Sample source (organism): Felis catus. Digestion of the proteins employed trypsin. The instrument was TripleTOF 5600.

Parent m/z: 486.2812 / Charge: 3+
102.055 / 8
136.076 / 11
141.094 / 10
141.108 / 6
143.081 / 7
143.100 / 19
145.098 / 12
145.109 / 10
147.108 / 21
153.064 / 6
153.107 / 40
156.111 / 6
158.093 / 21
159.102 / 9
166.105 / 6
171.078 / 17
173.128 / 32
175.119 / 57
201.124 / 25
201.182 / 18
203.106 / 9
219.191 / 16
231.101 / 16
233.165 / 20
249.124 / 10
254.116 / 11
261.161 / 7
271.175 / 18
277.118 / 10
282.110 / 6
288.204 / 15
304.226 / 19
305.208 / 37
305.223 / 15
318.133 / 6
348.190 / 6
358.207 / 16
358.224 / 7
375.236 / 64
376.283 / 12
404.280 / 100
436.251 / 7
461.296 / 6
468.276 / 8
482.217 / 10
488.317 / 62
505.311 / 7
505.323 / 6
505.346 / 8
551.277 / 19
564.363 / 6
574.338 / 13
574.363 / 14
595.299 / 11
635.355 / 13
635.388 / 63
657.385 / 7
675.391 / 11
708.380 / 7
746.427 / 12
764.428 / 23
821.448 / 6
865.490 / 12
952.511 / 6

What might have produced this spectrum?
[iTRAQ8plex]-VTSTEFISLR [near certain, 99%]

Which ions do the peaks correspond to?
- b1, 404.28
- y3, 375.24
- y5, 635.39
- y4, 488.32
- y1, 175.12
- IS-CO internal, 173.13
- IS internal, 201.12
- y6, 764.43
- y1-NH3, 158.09
- FI-CO internal, 233.17
- y2-NH3, 271.18
- y3-NH3, 358.21
- y2, 288.20
- y7, 865.49
- y6-H2O, 746.43
- a1, 376.28
- b4-H2O, 675.39
- EF internal, 277.12
- EF-CO internal, 249.12
- imm. E, 102.06
- FI internal, 261.16
- FIS internal, 348.19
- b2, 505.32
- y8, 952.51
- a3, 564.36

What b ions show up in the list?
b1 and b2.

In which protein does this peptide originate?
phosphoinositide 5-phosphatase (SYNJ1, A0ABI7XMD3), residues 98 to 107.

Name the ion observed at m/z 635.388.
It is y5 at m/z 635.388: the last 5 residues (FISLR), charge 1+.